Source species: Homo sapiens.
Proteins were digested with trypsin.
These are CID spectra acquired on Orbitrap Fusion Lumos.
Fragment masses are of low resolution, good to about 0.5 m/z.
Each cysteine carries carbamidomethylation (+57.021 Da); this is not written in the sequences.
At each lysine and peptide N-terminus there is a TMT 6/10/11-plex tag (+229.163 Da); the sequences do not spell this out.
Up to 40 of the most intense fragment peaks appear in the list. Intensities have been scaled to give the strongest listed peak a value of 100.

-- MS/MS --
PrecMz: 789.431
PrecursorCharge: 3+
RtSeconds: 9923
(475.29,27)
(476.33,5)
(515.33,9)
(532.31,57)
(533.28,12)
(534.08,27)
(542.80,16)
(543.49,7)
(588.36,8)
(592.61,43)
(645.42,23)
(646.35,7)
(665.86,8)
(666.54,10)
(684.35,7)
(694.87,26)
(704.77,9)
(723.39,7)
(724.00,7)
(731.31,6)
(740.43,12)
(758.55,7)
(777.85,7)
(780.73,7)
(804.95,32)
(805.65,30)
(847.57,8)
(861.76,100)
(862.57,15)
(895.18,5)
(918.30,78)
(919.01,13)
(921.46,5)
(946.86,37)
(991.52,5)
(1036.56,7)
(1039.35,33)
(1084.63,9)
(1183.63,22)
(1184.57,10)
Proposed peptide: LLDIIDTAVFDYLIGNADR
Assignment confidence: secure, 99%
PTMs: only the fixed ones | Molecular formula: C105[13C]4H173N24[15N]O33 | Calculated monoisotopic mass: 2365.2732 Da | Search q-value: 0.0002 | Species: Homo sapiens | Measured neutral mass: 2365.271 Da
Explained peaks:
y4+	475.29
y4+ iso1	476.33
y5-NH3+	515.33
y5+	532.31
y5+ iso1	533.28
a3+	543.49
b9++ or y10++	592.61
y6+	645.42
y6+ iso1	646.35
b10++	665.86
b4+	684.35
b11++	723.39
y7-H2O+	740.43
y7+	758.55
b12++	804.95
b13++	861.76
b14++	918.30
y8+	921.46
b15++	946.86
y9+	1036.56
b17++	1039.35
b8+	1084.63
y10+	1183.63
y10+ iso1	1184.57